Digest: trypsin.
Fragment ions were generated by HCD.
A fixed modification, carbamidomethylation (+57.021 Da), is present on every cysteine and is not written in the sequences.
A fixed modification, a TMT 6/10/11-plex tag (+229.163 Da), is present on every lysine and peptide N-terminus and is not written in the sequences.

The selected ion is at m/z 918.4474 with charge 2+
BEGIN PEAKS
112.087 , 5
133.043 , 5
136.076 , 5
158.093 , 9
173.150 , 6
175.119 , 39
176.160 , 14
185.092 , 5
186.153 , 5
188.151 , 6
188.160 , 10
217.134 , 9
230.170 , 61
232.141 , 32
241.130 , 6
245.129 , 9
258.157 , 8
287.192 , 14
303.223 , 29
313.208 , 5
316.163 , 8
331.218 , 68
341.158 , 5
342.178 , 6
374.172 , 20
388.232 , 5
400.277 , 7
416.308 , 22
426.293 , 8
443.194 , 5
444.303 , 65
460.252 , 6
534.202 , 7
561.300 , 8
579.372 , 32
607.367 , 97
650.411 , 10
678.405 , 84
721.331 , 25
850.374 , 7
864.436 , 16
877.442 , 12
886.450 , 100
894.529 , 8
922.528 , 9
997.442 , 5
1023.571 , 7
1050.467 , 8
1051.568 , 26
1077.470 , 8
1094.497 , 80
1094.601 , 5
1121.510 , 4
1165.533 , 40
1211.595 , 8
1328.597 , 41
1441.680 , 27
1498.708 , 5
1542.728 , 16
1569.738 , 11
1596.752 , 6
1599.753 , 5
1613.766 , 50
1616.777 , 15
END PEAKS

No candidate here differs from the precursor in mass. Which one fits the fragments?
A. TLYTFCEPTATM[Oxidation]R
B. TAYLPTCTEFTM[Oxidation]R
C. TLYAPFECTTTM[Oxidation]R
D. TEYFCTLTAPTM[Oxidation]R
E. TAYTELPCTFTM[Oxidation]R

The answer is C.

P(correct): 99%
Ion assignments: y1 at 175.119, b1 at 331.218, b2 at 444.303, b3 at 607.367, b4 at 678.405, b6 at 922.528, b7 at 1051.568, b8 at 1211.595, y1-NH3 at 158.093, y2-CH4SO at 258.157, y4-CH4SO at 460.252, y5-CH4SO at 561.300, y6-CH4SO at 721.331, y7-CH4SO at 850.374, y8-CH4SO at 997.442, y9-CH4SO at 1094.497, y10-CH4SO at 1165.533, y11-CH4SO at 1328.597, y12-CH4SO at 1441.680, b2-H2O at 426.293, a1 at 303.223, a2 at 416.308, a3 at 579.372, a4 at 650.411, a6 at 894.529, a7 at 1023.571, precursor-CH4SO(2+) at 886.450, internal PFE at 374.172, internal PFEC at 534.202, R-NH3 immonium at 112.087, C(cam) immonium at 133.043, Y immonium at 136.076, tag ion at 230.170